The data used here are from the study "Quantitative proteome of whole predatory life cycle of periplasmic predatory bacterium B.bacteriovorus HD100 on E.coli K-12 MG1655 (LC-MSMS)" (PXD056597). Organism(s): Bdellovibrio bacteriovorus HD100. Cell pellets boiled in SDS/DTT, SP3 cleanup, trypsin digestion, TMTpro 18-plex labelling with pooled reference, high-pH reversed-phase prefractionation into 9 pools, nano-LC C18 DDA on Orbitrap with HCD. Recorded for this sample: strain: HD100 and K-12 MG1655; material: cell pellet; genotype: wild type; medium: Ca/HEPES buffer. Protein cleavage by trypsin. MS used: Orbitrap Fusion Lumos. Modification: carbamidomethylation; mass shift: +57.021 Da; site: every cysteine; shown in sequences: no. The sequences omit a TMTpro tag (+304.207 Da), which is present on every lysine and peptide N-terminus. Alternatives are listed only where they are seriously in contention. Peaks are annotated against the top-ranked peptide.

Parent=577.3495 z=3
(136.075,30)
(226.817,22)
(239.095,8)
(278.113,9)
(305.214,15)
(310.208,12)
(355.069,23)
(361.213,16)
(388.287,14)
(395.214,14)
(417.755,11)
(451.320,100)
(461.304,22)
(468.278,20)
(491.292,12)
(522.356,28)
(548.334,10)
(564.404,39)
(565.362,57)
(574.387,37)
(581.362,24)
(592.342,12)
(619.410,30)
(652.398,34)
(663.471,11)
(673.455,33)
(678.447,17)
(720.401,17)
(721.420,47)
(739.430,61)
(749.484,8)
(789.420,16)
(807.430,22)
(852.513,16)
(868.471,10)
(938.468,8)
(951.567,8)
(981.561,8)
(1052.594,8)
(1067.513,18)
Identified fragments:
451.320 → y1+ +K
565.362 → y2+ +N
678.447 → y3+ +L
749.484 → y4+ +A
468.278 → b1+ +Y
581.362 → b2+ +I
652.398 → b3+ +A
739.430 → b4+ +S
852.513 → b5+ +I
981.561 → b6+ +E
1052.594 → b7+ +A
548.334 → y2-NH3+
721.420 → b4-H2O+
136.075 → Y immonium
305.214 → cleaved tag
Proposed sequence: YIASIEALNK
Certainty: almost certain
Modifications: only the fixed ones; Formula: C67[13C]14H134N14[15N]4O22; Monoisotopic mass: 1729.0271 Da; Error: -0.3 ppm; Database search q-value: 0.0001; From protein: FecR protein domain-containing protein (Bd1118, Q6MNW2); Location: 468-477; Residues whose order the peaks leave open: none
Probable co-eluting peptide: WTQSMEVLK, charge 3, m/z 577.33; its peaks: y2+ 564.404, b2+ 592.342, y3+ 663.471, b3+ 720.401, b4+ 807.430, b5+ 938.468, b6+ 1067.513